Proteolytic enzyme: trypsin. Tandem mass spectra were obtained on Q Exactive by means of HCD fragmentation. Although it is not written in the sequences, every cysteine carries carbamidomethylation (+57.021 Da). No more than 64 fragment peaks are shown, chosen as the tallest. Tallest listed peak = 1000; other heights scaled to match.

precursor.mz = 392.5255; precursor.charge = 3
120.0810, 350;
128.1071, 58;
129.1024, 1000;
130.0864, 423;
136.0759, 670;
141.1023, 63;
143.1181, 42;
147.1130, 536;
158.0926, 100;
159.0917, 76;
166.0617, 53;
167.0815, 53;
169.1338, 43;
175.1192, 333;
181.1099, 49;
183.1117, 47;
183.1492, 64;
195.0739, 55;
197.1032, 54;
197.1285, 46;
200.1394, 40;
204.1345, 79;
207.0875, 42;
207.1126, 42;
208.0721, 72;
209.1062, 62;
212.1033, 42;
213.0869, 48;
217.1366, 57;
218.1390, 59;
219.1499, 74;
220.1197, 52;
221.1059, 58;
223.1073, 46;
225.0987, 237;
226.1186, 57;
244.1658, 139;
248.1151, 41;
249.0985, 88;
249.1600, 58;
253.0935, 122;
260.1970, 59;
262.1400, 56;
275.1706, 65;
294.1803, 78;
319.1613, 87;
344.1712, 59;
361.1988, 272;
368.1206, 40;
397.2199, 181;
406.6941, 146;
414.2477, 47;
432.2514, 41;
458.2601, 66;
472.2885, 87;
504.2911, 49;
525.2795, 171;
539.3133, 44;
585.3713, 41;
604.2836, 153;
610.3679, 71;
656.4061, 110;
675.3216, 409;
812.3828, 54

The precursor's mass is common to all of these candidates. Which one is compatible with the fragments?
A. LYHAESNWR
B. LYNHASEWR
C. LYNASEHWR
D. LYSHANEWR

Selected: D, LYSHANEWR. b and y ions that find a matching peak: 2 for A, 2 for B, 2 for C and 6 for D.

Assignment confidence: 0.99
Interpreted peaks:
175.12,y1
361.20,y2
604.28,y4
675.32,y5
812.38,y6
406.69,y6++
158.09,y1-NH3
344.17,y2-NH3
249.16,a2
136.08,imm(Y)
159.09,imm(W)